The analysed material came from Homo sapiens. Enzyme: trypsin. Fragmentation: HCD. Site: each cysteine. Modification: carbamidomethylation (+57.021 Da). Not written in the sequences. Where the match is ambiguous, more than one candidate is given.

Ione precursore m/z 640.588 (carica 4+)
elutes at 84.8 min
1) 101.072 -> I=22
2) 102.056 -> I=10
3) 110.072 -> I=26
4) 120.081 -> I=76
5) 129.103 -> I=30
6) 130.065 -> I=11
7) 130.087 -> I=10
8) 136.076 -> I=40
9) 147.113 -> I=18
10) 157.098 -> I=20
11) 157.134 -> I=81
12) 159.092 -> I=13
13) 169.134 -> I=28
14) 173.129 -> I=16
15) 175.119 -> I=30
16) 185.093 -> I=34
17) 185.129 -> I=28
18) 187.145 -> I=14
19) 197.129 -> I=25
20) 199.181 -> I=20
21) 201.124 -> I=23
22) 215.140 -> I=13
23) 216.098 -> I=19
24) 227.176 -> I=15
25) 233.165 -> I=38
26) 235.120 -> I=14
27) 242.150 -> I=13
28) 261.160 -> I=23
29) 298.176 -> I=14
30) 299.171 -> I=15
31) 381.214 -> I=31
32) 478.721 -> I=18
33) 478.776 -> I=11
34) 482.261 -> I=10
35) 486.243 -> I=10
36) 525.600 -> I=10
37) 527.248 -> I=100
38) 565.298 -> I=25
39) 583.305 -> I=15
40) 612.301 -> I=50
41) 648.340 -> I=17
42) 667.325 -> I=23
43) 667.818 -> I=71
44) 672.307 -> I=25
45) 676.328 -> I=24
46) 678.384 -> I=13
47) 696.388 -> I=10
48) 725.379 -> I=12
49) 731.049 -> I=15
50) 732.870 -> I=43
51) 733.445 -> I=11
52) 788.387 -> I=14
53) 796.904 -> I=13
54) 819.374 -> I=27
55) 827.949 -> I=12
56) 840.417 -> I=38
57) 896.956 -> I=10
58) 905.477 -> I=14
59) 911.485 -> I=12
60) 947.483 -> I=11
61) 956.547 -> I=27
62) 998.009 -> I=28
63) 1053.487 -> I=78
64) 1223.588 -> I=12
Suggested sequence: ALPSPVTTLSQLQGLPHFGEHSSR
Estimated probability: 0.99
PTMs: none; Chemical formula: C113H179N33O35; From protein: DNA-directed DNA/RNA polymerase mu (POLM, Q9NP87); Residues: 188-211; Precursor neutral mass: 2558.323 Da
Assigned peaks:
- 527.248: y9^2
- 157.134: a2
- 1053.487: y9
- 120.081: immonium F
- 667.818: y12-17^2
- 612.301: y11^2
- 732.870: y13^2
- 840.417: y15^2
- 185.093: internal-PS
- 381.214: internal-PSPV
- 175.119: y1
- 185.129: b2
- 998.009: y18^2
- 169.134: internal-PV-28
- 819.374: y7
- 110.072: immonium H
- 197.129: internal-PV
- 672.307: y6
- 676.328: y12^2
- 201.124: internal-VT
- 667.325: y12-18^2
- 101.072: immonium Q
- 157.098: internal-PS-28
- 216.098: internal-SQ
- 478.721: y8^2
- 173.129: internal-VT-28
- 299.171: internal-LQG
- 583.305: internal-PSPVTT
- 731.049: y20^3
- 235.120: internal-PH
- 298.176: internal-LPS
- 788.387: y14-17^2
- 187.145: internal-TL-28
- 215.140: internal-TL
- 242.150: internal-QL
- 796.904: y14^2
- 1223.588: y11
- 947.483: y17^2
- 896.956: y16^2
- 486.243: y4
- 102.056: immonium E
- 482.261: internal-PSPVT